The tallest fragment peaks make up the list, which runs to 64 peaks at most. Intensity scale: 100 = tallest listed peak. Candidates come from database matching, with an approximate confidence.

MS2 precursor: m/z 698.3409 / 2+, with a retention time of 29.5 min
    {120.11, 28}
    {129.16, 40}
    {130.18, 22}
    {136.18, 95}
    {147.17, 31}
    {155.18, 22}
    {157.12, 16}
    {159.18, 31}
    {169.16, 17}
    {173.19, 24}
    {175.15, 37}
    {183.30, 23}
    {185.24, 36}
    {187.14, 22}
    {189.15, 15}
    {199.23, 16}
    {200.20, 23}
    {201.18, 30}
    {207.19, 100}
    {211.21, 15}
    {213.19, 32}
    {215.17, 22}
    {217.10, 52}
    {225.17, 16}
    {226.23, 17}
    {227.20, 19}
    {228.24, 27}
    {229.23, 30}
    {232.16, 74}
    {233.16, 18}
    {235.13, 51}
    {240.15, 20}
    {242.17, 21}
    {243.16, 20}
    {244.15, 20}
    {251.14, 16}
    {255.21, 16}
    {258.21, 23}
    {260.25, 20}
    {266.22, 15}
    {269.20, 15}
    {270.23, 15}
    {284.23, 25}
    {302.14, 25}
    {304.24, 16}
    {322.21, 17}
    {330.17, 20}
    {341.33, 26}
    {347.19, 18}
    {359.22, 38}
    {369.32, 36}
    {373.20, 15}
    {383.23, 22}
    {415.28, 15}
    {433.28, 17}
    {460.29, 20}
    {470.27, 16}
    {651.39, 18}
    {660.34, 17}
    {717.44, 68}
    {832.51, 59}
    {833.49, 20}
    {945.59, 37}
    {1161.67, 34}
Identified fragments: 175.15 y1, 232.16 y2, 347.19 y3, 460.29 y4, 660.34 y6, 717.44 y7, 359.22 y7(2+), 832.51 y8, 945.59 y9, 1161.67 y11, 235.13 b2, 322.21 b3, 157.12 y1-H2O, 215.17 y2-NH3, 330.17 y3-NH3, 217.10 b2-H2O, 304.24 b3-H2O, 433.28 b4-H2O, 207.19 a2, 651.39 a6, 136.18 imm Y, 833.49 y8+i
Rank 1: AYSELDGSILDGR, secure
PTMs: none | Theoretical neutral mass: 1394.6678 Da | Mass error: -0.4 ppm | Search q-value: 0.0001 | Observed mass: 1394.667 Da | Order not fixed by the main ion series: A1-Y2, S8-I9

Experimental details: The sample was sourced from Apis mellifera. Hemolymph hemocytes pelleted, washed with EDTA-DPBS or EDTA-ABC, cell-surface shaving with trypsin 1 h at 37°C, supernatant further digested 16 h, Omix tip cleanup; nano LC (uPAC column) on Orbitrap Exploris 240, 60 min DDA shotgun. Sample conditions: material: hemocytes; extract: cell-surface tryptic shaving peptides. Cleavage enzyme: trypsin. Fragmentation was carried out by HCD, with Orbitrap Exploris 240 as the instrument. The fragment scans are low resolution (about ±0.5 m/z).